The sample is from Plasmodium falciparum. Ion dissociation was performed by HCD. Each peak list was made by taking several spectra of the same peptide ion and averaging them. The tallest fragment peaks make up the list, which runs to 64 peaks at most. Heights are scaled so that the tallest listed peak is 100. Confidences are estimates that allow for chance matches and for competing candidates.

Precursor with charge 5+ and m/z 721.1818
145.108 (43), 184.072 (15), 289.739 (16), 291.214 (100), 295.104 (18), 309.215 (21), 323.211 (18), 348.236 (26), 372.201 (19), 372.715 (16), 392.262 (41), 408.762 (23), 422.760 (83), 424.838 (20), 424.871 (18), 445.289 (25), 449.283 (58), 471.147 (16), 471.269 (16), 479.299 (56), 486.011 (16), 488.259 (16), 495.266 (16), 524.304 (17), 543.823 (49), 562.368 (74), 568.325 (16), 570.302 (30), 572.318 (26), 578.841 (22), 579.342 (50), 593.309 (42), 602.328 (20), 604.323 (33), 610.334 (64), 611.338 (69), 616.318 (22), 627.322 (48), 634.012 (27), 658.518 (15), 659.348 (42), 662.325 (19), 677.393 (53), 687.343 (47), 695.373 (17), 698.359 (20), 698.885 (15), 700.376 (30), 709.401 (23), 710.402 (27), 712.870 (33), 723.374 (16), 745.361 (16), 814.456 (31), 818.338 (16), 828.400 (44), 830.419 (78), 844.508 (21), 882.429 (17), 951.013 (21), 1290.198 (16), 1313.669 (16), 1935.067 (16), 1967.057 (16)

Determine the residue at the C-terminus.
The residue is lysine (K).

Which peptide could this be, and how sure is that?
[iTRAQ4plex]-EK[iTRAQ4plex]VAQLEAQC[Carbamidomethyl]QEPC[Carbamidomethyl]K[iTRAQ4plex]DTVQIHDITGK[iTRAQ4plex] - firm, 99%

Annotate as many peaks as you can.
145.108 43 whole tag
184.072 15 ?
289.739 16 ?
291.214 100 y1+
295.104 18 ?
309.215 21 ?
323.211 18 b3++
348.236 26 y2+
372.201 19 ?
372.715 16 ?
392.262 41 ?
408.762 23 ?
422.760 83 b5++
424.838 20 ?
424.871 18 ?
445.289 25 ?
449.283 58 y3+
471.147 16 ?
471.269 16 ?
479.299 56 b6++
486.011 16 ?
488.259 16 ?
495.266 16 ?
524.304 17 ?
543.823 49 b7++
562.368 74 y4+
568.325 16 ?
570.302 30 ?
572.318 26 ?
578.841 22 ?
579.342 50 b8++
593.309 42 ?
602.328 20 ?
604.323 33 ?
610.334 64 ?
611.338 69 ?
616.318 22 ?
627.322 48 ?
634.012 27 y14+++
658.518 15 ?
659.348 42 ?
662.325 19 ?
677.393 53 y5+
687.343 47 ?
695.373 17 ?
698.359 20 ?
698.885 15 ?
700.376 30 ?
709.401 23 ?
710.402 27 ?
712.870 33 ?
723.374 16 ?
745.361 16 ?
814.456 31 y6+
818.338 16 ?
828.400 44 ?
830.419 78 ?
844.508 21 b5+
882.429 17 y20+++
951.013 21 ?
1290.198 16 ?
1313.669 16 ?
1935.067 16 ?
1967.057 16 ?